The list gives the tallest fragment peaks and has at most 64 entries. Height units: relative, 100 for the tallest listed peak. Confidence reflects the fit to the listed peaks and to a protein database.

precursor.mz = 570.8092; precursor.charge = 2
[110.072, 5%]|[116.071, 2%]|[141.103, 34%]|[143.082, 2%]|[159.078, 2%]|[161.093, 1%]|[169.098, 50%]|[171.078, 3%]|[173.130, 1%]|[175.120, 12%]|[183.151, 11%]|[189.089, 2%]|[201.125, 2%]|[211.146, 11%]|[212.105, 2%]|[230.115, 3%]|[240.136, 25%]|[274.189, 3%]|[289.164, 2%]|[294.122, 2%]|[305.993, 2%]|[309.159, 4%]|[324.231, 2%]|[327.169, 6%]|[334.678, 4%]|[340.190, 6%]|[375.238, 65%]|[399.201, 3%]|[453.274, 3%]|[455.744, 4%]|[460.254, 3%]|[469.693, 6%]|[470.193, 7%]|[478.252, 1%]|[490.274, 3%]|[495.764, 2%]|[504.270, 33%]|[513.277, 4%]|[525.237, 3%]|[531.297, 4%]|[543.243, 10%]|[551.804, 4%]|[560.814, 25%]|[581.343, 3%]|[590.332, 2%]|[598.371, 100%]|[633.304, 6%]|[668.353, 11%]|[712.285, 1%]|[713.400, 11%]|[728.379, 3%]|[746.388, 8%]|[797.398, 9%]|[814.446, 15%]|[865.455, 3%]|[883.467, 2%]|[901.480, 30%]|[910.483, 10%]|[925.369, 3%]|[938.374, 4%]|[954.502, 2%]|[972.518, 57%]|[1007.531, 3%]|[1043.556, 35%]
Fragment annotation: y1 +R = 175.120 | y2 +V = 274.189 | y5 +PNI = 598.371 | y6 +D = 713.400 | y7 +T = 814.446 | y8 +S = 901.480 | y9 +A = 972.518 | y10 +A = 1043.556 | b2 +PA = 169.098 | b3 +A = 240.136 | b4 +S = 327.169 | b6 +TD = 543.243 | y5-NH3 = 581.343 | y8-H2O = 883.467 | y9-H2O = 954.502 | y9-NH3(2+) = 478.252 | y10-H2O(2+) = 513.277 | b4-H2O = 309.159 | b6-H2O = 525.237 | a2 = 141.103 | internal AA = 143.082 | internal AS = 159.078 | internal ST-CO = 161.093 | internal ST-H2O = 171.078 | internal ST = 189.089 | internal PN = 212.105 | internal AAS = 230.115
Proposed sequence: PAASTDPNIVR, 99%
Formula: C48H81N15O17
Mass error: +9.1 ppm
Explained intensity: 61%
Protein match: Transcription initiation factor TFIID subunit 7-like (TAF7L, Q5H9L4)
Protein positions: 196-206
Protein's organism: Homo sapiens
Measured neutral mass: 1139.604 Da
Order taken from the database: P7-I9

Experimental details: Organism(s): Homo sapiens. Ions fragmented via HCD.